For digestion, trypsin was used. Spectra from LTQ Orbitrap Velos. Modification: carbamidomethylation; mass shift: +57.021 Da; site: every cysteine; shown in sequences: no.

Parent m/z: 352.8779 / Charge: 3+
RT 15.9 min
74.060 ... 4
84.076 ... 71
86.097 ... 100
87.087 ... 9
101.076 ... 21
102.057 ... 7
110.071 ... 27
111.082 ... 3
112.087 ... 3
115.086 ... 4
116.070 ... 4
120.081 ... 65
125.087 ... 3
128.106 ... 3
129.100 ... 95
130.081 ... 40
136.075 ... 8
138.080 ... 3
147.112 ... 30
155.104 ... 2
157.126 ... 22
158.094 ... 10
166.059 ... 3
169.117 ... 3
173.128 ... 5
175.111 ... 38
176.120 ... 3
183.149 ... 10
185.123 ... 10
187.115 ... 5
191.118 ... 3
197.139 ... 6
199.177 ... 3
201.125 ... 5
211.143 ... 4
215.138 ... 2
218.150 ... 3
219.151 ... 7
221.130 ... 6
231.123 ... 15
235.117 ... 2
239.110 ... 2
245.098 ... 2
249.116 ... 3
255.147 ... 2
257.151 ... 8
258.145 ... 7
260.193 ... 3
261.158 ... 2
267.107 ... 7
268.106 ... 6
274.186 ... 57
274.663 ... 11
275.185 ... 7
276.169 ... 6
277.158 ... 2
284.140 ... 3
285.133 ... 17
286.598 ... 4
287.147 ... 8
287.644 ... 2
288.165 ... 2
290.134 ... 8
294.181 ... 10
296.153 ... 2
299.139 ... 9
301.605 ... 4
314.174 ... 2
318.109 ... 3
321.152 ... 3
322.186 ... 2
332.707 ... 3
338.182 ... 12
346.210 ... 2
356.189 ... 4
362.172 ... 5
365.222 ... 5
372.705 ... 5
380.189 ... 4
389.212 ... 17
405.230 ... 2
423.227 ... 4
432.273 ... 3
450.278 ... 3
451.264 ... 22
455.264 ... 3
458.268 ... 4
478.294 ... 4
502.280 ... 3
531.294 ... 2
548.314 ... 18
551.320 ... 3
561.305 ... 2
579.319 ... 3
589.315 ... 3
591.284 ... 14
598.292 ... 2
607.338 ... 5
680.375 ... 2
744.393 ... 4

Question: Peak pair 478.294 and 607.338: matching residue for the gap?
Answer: The observed gap, 129.044, agrees with the residue mass of glutamate (E), 129.043.

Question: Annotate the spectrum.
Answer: y1 2+ at 74.060, imm(L/I) at 86.097, imm(H) at 110.071, imm(F) at 120.081, y1-H2O at 129.100, y1 at 147.112, y2-H2O at 276.169, y2-NH3 at 277.158, y2 at 294.181, y3 at 365.222, y6 2+ at 372.705, int. HEL at 380.189, b4-H2O at 432.273, b4 at 450.278, y4 at 478.294, b5-H2O at 561.305, b5 at 579.319, y5 at 607.338, y6 at 744.393

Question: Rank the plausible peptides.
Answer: ALKHELAFK (prob. 0.99)

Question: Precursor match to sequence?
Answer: The mass error is -0.8 ppm, as the calculated m/z is 352.8782.

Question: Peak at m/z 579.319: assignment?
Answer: The peak at m/z 579.319 is the ion b5, which here means the first 5 residues (ALKHE), charge 1+.